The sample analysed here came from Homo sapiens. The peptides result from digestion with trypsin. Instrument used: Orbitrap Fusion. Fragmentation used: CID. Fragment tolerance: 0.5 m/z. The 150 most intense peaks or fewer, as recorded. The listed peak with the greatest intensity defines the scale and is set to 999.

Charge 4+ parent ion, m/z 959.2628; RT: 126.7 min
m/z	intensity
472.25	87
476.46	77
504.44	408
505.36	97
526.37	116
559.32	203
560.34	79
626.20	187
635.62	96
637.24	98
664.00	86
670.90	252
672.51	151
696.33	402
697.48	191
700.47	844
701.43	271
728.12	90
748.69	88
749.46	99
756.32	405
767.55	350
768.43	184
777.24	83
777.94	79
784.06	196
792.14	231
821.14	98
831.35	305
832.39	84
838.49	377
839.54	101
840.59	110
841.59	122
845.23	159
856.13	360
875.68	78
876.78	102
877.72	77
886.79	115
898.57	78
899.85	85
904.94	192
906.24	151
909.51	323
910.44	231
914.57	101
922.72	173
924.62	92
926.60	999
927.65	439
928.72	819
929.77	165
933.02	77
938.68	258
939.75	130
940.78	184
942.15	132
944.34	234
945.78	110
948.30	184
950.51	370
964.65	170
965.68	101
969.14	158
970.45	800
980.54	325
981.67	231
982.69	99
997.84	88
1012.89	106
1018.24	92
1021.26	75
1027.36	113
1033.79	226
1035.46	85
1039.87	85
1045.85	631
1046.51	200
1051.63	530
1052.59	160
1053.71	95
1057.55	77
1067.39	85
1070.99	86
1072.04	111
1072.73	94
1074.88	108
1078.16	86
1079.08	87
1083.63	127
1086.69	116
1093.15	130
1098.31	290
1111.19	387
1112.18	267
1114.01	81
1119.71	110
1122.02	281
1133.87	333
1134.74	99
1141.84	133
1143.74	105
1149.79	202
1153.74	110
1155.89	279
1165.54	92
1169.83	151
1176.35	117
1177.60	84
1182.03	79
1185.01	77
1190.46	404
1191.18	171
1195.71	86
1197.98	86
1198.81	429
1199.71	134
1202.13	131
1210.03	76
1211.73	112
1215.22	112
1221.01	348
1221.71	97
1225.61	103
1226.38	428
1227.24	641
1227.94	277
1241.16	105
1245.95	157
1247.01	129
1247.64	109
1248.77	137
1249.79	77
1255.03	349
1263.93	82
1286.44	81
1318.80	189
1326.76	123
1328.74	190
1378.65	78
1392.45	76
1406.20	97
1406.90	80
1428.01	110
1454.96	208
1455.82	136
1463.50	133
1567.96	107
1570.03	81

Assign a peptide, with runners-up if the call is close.
[TMTpro]-AGAPVPEPPK[TMTpro]EEQQQALEQFAAAAAHSTPVR - 99%

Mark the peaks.
b7+ at 926.60, b5+ at 700.47, y24+++ or b13++ at 970.45, y26+++ at 1045.85, y11+ at 1051.63, b7+ isotope at 927.65, y12+ at 1198.81, b3+ at 504.44, b17++ at 1190.46, y6+ at 696.33, y28+++ at 1111.19, y8+ at 838.49, y7+ at 767.55, b18++ at 1255.03, b30+++ at 1221.01, b16++ at 1133.87, y10+ at 980.54, y9+ at 909.51, b15++ at 1098.31, b5+ isotope at 701.43, y9+ isotope at 910.44, y10+ isotope at 981.67, y5+ at 559.32, y6+ isotope at 697.48, b19++ at 1318.80, y7+ isotope at 768.43, y11+ isotope at 1052.59, b12++ at 906.24, y14+ at 1455.82, y12+ isotope at 1199.71, y21++ at 1141.84, b22++ at 1463.50, y13+ at 1326.76, b11++ at 841.59, b21++ at 1428.01, y26++ at 1567.96, y8+ isotope at 839.54, y7-H2O+ at 749.46, b3+ isotope at 505.36, y4+ at 472.25, b25++ at 1570.03, y5+ isotope at 560.34, a7+ at 898.57, y17-H2O++ at 875.68, a3+ at 476.46, b20++ at 1392.45

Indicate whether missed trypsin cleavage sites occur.
1, located after K10.

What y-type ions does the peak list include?
y4, y5, y6, y7, y8, y9, y10, y11, y12, y13, y14, y21, y26 and y28.